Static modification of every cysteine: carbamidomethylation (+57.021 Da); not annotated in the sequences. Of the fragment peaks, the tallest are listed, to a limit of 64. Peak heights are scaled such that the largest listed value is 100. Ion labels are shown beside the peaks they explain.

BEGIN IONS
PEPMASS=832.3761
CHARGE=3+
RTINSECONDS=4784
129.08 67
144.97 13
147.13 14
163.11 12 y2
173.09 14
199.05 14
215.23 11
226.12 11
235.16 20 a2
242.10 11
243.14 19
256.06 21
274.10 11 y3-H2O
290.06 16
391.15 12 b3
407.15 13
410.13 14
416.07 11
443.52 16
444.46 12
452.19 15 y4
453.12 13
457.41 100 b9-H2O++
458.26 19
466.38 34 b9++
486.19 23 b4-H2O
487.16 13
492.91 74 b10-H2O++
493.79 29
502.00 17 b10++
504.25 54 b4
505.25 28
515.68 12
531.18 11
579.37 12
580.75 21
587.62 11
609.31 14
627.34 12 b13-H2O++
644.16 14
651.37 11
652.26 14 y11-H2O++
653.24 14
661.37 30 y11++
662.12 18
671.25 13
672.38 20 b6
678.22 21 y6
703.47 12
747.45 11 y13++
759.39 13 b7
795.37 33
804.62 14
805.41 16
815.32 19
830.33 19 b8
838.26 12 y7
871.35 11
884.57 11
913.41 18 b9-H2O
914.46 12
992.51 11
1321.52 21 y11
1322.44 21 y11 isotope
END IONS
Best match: DFKLPASATAATPTERCPECEGS [confident]
Elemental formula: C103H163N29O39S2; Monoisotopic mass: 2494.1104 Da; Error: -1.6 ppm; Bonds covered: 12 of 22; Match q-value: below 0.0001; From protein: Zinc finger protein 771 (Znf771, Q8BJ90); Location: 295-317; Neutral mass: 2494.106 Da; Order not shown by the fragments: D1-K3, P5-A6, A11-T12, P13-R16, P18-E19, C20-E21, G22-S23

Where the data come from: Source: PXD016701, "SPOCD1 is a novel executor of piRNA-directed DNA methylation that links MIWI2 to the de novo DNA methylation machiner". Sample species: Mus musculus. Recorded for this sample: material: foetal testis; time: embryonic day 16.5; genotype: Spocd1 HA-tagged (Spocd1HA/+); treatment: benzonase; extract: anti-HA immunoprecipitation. Peptides were generated by digestion with trypsin. Tandem mass spectra were obtained on Orbitrap Fusion Lumos by means of HCD fragmentation. Fragment masses are of low resolution, good to about 0.5 m/z.